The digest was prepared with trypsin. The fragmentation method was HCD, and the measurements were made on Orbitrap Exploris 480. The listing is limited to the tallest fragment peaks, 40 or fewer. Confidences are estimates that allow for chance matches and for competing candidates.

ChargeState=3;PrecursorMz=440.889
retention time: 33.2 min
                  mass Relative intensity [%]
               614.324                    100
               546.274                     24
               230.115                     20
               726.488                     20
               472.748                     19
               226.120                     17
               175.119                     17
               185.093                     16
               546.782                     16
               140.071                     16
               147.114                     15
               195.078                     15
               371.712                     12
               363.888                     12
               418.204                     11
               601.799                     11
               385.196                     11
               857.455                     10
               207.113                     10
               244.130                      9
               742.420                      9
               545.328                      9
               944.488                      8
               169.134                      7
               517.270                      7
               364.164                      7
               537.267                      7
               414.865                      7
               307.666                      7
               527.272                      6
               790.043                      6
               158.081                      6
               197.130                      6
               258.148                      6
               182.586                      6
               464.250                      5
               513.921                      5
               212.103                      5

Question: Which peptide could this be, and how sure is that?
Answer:
  TQFSDKPVQDR, almost certain

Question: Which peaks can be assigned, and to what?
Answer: int PV-CO (169.13), y1 (175.12), int PV (197.13), b2-H2O (212.10), b2 (230.12), int DK (244.13), y5(2+) (307.67), y6(2+) (371.71), y3 (418.20), y8(2+) (472.75), y4 (517.27), y9-H2O(2+) (537.27), y9(2+) (546.27), y10-NH3(2+) (601.80), y5 (614.32), y6 (742.42), y7 (857.46), y8 (944.49)

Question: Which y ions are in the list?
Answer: y1, y3, y4, y5, y6, y7, y8 and y9.

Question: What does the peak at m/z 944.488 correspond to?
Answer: The peak at m/z 944.488 is the ion y8, which here means the last 8 residues (SDKPVQDR), charge 1+.